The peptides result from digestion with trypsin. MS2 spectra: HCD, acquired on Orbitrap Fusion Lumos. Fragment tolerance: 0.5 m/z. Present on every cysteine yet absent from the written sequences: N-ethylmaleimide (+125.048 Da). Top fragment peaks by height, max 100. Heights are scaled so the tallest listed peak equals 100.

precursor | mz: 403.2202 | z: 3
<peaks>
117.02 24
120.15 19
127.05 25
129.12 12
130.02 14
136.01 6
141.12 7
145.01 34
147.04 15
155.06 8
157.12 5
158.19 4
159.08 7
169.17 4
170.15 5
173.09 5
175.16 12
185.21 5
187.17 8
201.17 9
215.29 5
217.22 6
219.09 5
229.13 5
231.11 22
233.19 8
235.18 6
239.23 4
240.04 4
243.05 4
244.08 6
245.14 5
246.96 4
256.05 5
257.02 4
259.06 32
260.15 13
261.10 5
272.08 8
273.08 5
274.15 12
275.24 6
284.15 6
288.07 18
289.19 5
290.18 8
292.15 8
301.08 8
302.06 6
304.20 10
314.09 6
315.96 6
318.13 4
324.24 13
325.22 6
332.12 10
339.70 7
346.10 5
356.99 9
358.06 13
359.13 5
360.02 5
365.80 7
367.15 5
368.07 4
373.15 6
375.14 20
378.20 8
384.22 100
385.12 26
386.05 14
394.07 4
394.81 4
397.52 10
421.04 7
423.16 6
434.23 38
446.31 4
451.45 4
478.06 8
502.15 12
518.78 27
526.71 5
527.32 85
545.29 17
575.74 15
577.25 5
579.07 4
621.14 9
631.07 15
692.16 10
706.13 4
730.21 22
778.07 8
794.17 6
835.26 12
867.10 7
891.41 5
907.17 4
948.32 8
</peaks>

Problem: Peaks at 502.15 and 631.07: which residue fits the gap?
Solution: Here the gap is 128.92, a match for glutamate (E) with its residue mass of 129.04.

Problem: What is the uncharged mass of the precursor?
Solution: Take the m/z, subtract 1.00728, multiply what remains by 3, and you get 1206.639 Da.

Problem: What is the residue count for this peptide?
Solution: Its length is 10 residues.

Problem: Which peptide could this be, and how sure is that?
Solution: {"GPWHVEEILK": 0.99}

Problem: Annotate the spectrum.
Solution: 147.04 -> y1 | 373.15 -> y3 | 187.17 -> y3(2+) | 502.15 -> y4 | 631.07 -> y5 | 730.21 -> y6 | 365.80 -> y6(2+) | 434.23 -> y7(2+) | 527.32 -> y8(2+) | 575.74 -> y9(2+) | 384.22 -> y9(3+) | 155.06 -> b2 | 478.06 -> b4 | 577.25 -> b5 | 706.13 -> b6 | 835.26 -> b7 | 948.32 -> b8 | 130.02 -> y1-17 | 127.05 -> a2 | 159.08 -> imm W

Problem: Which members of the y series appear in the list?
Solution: y1, y3, y4, y5, y6, y7, y8 and y9.